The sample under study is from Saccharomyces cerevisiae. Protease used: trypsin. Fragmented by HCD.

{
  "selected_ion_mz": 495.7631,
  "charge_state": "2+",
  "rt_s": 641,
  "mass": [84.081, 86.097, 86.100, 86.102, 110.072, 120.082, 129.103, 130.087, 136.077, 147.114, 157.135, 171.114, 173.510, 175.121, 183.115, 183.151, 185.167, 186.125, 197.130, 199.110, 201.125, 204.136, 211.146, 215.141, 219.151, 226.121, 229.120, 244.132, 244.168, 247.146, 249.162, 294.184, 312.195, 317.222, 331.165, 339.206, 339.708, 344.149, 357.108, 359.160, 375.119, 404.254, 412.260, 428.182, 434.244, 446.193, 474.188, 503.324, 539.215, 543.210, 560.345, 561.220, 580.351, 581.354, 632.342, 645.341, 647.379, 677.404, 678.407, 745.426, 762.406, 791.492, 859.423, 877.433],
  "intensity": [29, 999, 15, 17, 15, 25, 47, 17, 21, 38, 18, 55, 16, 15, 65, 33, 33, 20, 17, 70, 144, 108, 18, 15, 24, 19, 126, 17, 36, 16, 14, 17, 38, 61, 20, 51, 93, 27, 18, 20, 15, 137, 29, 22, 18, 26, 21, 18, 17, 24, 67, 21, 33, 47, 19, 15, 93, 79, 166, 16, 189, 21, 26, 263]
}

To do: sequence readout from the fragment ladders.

The precursor appears at m/z 495.7631 with charge 2+; its neutral mass is 989.512 Da.

y series (read from the C-terminus; start 19.018, water plus a proton):
y1 147.114: +128.096 = K
y2 204.136: +57.022 = G
y3 317.222: +113.086 = L/I
y4 404.254: +87.032 = S
y5 503.324: +99.070 = V
y6 560.345: +57.021 = G
y7 647.379: +87.034 = S
y8 762.406: +115.027 = D
y9 877.433: +115.027 = D
Spacing between the final y ion and MH+: 113.09 = L/I

From a start of one proton (1.007), the b ions read from the N-terminal end:
b2 229.120: +228.113 = a gap consistent with D + L/I, or E + V, or M + P
b3 344.149: +115.029 = D

The matched sequence, IDDSGVSIGK, has a theoretical mass of 989.503 Da. Caveat: nothing in these steps tells L from I.

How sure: 99%
Assigned peaks:
immonium L/I	86.10
y(9)	877.43
y(8)	762.41
a(2)	201.13
y(4)	404.25
b(2)	229.12
y(2)	204.14
y(7)	647.38
y(6)	560.35
y(3)	317.22
internal IG	171.11
y(1)-H2O	129.10
y(1)	147.11
immonium K-NH3	84.08
b(3)	344.15
y(9)-H2O	859.42
internal SGVS	331.17
y(2)-H2O	186.13
internal DSGV	359.16
internal SGV-H2O	226.12
y(5)	503.32
internal SGV	244.13
y(1)-NH3	130.09
internal DDSG	375.12